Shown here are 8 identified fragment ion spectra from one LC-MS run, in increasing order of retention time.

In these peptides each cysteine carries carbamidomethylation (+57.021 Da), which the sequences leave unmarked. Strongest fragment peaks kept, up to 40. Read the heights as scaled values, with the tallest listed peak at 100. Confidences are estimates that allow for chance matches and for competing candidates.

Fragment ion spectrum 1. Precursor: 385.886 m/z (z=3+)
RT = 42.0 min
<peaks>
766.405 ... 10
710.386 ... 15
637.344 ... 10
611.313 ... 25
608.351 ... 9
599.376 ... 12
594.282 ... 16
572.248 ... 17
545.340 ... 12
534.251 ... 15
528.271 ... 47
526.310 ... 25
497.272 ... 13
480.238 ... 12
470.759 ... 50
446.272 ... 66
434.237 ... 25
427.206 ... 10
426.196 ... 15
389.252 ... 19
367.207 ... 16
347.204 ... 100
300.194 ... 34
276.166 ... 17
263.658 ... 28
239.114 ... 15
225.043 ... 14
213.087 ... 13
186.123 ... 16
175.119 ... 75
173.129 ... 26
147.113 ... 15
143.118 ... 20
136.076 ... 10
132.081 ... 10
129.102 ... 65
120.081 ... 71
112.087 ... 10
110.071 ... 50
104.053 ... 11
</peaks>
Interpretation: GKPDVNVVATR 99%
Modifications: none
Explained intensity: 37%
Identified fragments: 175.119 = y1; 276.166 = y2; 347.204 = y3; 446.272 = y4; 545.340 = y5; 186.123 = b2; 497.272 = b5; 611.313 = b6; 710.386 = b7; 594.282 = b6-NH3; 426.196 = internal PDVN; 112.087 = imm R-NH3

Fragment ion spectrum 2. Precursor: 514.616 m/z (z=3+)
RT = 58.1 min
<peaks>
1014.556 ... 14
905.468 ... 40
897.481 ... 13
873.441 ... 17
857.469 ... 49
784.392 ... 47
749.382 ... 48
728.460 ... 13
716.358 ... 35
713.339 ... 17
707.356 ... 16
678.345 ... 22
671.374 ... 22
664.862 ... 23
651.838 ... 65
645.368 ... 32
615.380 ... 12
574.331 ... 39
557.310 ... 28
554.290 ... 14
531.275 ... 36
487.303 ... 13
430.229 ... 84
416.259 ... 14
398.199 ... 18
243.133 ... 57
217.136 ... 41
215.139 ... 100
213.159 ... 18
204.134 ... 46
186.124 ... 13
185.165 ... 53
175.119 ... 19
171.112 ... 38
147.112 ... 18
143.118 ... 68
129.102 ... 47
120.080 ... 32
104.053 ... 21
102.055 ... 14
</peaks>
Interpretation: LRAENEALASAVAAR 90%
Modifications: none
Explained intensity: 17%
Identified fragments: 175.119 = y1; 416.259 = y4; 487.303 = y5; 574.331 = y6; 645.368 = y7; 784.392 = b7; 897.481 = b8; 557.310 = y6-NH3; 102.055 = imm E
Further peaks fit a co-eluting peptide: IEGPDKGVAFTPEGK, charge 3, m/z 515.60; its peaks: 147.112 = y1; 204.134 = y2; 243.133 = b2; 430.229 = y4; 531.275 = y5; 678.345 = y6; 749.382 = y7; 905.468 = y9

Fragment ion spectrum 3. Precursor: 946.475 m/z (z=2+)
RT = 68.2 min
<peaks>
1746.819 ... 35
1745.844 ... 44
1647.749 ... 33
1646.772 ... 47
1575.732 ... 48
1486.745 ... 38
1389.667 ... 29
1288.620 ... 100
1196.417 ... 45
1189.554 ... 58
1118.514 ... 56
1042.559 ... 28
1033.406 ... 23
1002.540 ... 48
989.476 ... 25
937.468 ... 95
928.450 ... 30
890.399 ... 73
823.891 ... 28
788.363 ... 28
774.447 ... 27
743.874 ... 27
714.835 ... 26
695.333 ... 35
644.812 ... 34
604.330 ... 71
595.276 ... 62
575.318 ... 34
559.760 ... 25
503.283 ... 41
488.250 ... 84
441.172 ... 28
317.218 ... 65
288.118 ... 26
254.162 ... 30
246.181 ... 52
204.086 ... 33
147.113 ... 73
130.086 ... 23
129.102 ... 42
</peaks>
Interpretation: RPSYEAADVEAVTGEAVK 99%
Modifications: none
Explained intensity: 75%
Identified fragments: 147.113 = y1; 246.181 = y2; 317.218 = y3; 503.283 = y5; 604.330 = y6; 774.447 = y8; 1002.540 = y10; 254.162 = b2; 890.399 = b8; 989.476 = b9; 1118.514 = b10; 559.760 = b10++; 1189.554 = b11; 595.276 = b11++; 1288.620 = b12; 644.812 = b12++; 1389.667 = b13; 695.333 = b13++; 1575.732 = b15; 788.363 = b15++; 1646.772 = b16; 823.891 = b16++; 1745.844 = b17; 129.102 = y1-H2O; 130.086 = y1-NH3; 714.835 = b14-H2O++; 937.468 = precursor-H2O++; 288.118 = internal TGE

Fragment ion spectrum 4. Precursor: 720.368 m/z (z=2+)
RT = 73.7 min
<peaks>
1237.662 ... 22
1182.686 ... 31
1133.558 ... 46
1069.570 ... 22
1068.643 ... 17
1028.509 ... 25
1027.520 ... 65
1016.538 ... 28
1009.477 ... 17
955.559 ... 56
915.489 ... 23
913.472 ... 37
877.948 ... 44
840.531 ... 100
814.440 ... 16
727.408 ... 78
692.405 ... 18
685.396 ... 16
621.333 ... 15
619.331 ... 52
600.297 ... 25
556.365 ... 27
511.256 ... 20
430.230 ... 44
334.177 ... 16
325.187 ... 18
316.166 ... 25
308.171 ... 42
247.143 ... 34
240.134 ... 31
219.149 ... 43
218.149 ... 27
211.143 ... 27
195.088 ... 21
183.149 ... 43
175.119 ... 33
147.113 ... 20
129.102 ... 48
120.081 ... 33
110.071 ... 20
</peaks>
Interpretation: AMPINGEPADVVAR 90%
Modifications: none
Explained intensity: 23%
Identified fragments: 175.119 = y1; 727.408 = y7; 913.472 = y9; 1027.520 = y10; 1237.662 = y12; 619.331 = y12++; 325.187 = internal PIN
Further peaks fit a co-eluting peptide: EKNIDPAILVTAR, charge 2, m/z 720.42; its peaks: 600.297 = b5; 840.531 = y8; 955.559 = y9; 1068.643 = y10; 1182.686 = y11

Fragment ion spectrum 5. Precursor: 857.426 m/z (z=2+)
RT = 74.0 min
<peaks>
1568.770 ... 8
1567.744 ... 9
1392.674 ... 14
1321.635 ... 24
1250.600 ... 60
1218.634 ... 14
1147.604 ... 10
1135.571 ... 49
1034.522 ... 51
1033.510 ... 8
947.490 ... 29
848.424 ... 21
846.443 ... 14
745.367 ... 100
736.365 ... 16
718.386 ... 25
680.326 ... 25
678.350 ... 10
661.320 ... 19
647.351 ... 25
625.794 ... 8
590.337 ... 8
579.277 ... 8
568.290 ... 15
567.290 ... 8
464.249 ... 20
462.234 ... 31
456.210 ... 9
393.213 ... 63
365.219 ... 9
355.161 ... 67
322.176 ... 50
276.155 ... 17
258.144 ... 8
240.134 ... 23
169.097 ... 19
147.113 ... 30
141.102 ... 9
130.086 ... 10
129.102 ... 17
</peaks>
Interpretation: [Gln->pyro-Glu]-QLPAADTSTQAGKWEK 99%
Modifications: cyclisation to pyroglutamate on the N-terminus
Explained intensity: 93%
Identified fragments: 147.113 = y1; 276.155 = y2; 462.234 = y3; 590.337 = y4; 647.351 = y5; 718.386 = y6; 846.443 = y7; 947.490 = y8; 1034.522 = y9; 1135.571 = y10; 568.290 = y10++; 1250.600 = y11; 1321.635 = y12; 661.320 = y12++; 1392.674 = y13; 745.367 = y14++; 322.176 = b3; 393.213 = b4; 464.249 = b5; 579.277 = b6; 680.326 = b7; 1567.744 = b15; 129.102 = y1-H2O; 130.086 = y1-NH3; 258.144 = y2-H2O; 736.365 = y14-H2O++; 365.219 = a4; 848.424 = precursor-H2O++; 141.102 = internal PA-CO; 169.097 = internal PA; 240.134 = internal PAA; 355.161 = internal PAAD; 456.210 = internal PAADT

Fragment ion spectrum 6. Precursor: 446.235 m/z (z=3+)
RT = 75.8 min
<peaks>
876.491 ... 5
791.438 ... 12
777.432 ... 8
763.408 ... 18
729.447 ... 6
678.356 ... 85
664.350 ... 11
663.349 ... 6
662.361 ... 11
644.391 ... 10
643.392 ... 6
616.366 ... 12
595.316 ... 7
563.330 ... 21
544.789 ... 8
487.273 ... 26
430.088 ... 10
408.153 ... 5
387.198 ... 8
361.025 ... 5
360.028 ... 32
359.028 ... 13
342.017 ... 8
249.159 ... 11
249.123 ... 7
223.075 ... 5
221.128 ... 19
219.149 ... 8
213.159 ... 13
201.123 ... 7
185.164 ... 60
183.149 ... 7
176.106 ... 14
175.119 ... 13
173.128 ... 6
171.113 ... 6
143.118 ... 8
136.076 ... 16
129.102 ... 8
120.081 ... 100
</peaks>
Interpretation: FTDPLTFKPDR 99%
Modifications: none
Explained intensity: 35%
Identified fragments: 175.119 = y1; 387.198 = y3; 662.361 = y5; 763.408 = y6; 876.491 = y7; 487.273 = y8++; 544.789 = y9++; 595.316 = y10++; 249.123 = b2; 221.128 = a2; 120.081 = imm F

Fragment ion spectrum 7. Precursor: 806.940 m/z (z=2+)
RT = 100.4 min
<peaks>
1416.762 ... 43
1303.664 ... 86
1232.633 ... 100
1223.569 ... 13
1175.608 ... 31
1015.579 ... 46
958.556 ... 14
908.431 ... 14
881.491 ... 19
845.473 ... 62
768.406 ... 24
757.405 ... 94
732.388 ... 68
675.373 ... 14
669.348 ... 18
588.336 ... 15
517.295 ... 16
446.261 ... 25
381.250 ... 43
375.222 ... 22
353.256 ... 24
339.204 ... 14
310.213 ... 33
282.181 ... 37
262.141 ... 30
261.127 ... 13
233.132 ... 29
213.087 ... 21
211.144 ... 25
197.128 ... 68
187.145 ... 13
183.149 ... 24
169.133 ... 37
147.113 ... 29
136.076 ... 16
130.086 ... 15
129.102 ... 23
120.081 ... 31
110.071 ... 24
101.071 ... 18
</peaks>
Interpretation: VPLAGCGILGSAAALDK 99%
Modifications: only the fixed ones
Explained intensity: 84%
Identified fragments: 147.113 = y1; 262.141 = y2; 375.222 = y3; 446.261 = y4; 517.295 = y5; 588.336 = y6; 675.373 = y7; 732.388 = y8; 845.473 = y9; 958.556 = y10; 1015.579 = y11; 1175.608 = y12; 1232.633 = y13; 1303.664 = y14; 1416.762 = y15; 757.405 = y16++; 197.128 = b2; 310.213 = b3; 381.250 = b4; 768.406 = b8; 881.491 = b9; 129.102 = y1-H2O; 130.086 = y1-NH3; 169.133 = a2; 353.256 = a4; 183.149 = internal PL-CO; 211.144 = internal PL; 282.181 = internal PLA; 339.204 = internal PLAG

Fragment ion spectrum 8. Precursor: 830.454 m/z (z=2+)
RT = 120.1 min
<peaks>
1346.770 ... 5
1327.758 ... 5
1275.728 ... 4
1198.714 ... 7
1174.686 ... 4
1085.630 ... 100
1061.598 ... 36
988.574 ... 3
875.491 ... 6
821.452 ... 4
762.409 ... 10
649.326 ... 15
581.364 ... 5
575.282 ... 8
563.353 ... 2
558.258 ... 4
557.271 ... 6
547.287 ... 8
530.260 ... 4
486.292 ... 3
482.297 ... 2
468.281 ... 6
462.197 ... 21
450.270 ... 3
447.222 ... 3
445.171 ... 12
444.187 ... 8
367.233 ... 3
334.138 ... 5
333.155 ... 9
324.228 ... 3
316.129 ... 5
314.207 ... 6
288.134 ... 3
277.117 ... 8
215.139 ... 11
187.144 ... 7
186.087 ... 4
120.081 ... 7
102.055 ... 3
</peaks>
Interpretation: QGFEIPLLIGGATTSR 99%
Modifications: none
Explained intensity: 72%
Identified fragments: 649.326 = y7; 762.409 = y8; 875.491 = y9; 988.574 = y10; 1085.630 = y11; 1198.714 = y12; 1327.758 = y13; 186.087 = b2; 333.155 = b3; 462.197 = b4; 575.282 = b5; 447.222 = y4-NH3; 316.129 = b3-NH3; 444.187 = b4-H2O; 445.171 = b4-NH3; 557.271 = b5-H2O; 558.258 = b5-NH3; 547.287 = a5; 821.452 = precursor-H2O++; 277.117 = internal FE; 324.228 = internal IPL; 334.138 = internal GFE; 102.055 = imm E; 120.081 = imm F
Further peaks fit a co-eluting peptide: TLVATLPVYLNALSGK, charge 2, m/z 830.49; its peaks: 215.139 = b2; 314.207 = b3; 486.292 = b5; 1061.598 = y10; 1174.686 = y11; 1275.728 = y12; 1346.770 = y13

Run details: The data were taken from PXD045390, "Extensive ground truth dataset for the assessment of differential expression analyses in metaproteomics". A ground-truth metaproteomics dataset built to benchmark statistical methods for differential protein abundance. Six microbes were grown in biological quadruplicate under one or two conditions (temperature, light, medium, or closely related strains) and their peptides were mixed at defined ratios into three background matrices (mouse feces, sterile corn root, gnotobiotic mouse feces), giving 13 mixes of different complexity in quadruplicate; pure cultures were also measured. Enzyme: trypsin. How were the spectra acquired? On Orbitrap Exploris 480, using HCD.